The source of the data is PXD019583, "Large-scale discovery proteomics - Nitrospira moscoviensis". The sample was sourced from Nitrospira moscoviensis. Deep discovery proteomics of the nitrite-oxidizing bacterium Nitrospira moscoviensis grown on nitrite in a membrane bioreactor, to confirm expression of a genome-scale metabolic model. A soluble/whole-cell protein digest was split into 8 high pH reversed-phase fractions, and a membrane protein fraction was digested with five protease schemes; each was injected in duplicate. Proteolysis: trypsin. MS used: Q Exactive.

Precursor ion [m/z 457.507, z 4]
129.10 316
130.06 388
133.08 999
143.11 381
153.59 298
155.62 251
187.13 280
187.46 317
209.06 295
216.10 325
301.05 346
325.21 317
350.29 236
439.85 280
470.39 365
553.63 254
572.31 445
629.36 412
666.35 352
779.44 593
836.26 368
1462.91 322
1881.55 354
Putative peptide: ISQEILNHLIEAYRK
Conf.: 0.60
Peak identities: 129.10 = y1-H2O, 572.31 = y9^2+, 666.35 = y5, 779.44 = y6